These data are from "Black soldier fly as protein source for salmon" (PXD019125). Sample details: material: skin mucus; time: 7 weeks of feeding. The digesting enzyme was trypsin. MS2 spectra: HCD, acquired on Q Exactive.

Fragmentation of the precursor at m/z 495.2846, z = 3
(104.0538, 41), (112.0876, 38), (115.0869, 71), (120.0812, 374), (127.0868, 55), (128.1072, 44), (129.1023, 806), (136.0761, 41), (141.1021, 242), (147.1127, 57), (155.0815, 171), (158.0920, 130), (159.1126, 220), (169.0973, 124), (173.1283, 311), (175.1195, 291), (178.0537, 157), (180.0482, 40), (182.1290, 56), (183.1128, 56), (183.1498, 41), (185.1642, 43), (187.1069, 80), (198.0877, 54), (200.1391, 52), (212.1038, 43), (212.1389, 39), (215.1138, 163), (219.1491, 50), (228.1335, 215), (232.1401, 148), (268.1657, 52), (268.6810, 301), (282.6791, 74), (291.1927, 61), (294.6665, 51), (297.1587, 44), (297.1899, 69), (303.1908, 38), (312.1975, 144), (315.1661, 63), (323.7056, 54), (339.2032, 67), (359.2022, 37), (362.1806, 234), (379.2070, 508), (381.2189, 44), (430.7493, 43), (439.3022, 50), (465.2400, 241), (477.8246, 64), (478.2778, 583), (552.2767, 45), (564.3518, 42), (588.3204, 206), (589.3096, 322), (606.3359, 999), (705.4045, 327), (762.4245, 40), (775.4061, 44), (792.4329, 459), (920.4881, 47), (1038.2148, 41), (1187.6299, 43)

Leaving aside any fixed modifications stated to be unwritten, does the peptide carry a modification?
No.

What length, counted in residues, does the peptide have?
Length: 14 residues.

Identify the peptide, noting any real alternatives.
PAKGPLQSVQVFGR - 99%

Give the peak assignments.
112.0876 immonium R-NH3, 120.0812 immonium F, 127.0868 internal GP-CO, 141.1021 a2+, 155.0815 internal GP, 158.0920 y1-NH3+, 159.1126 internal SV-CO, 169.0973 b2+, 175.1195 y1+, 187.1069 internal SV, 200.1391 internal AK, 215.1138 y2-NH3+, 228.1335 internal VQ, 232.1401 y2+, 268.1657 internal GPL, 282.6791 b6++, 297.1899 b3+, 315.1661 internal QSV, 339.2032 internal PLQ, 362.1806 y3-NH3+, 379.2070 y3+, 381.2189 b8-H2O++, 430.7493 b9-H2O++, 478.2778 y4+, 564.3518 b6+, 589.3096 y5-NH3+, 606.3359 y5+, 705.4045 y6+, 762.4245 b8-NH3+, 775.4061 y7-NH3+, 792.4329 y7+, 920.4881 y8+

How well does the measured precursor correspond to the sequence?
We calculate m/z 495.2842, so the error is +0.9 ppm.

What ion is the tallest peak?
The peak at m/z 606.3359 is y5+: the last 5 residues (QVFGR), charge 1+.

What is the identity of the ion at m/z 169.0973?
That peak, m/z 169.0973, is b2+: the first 2 residues (PA), charge 1+.

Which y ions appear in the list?
y1, y2, y3, y4, y5, y6, y7 and y8.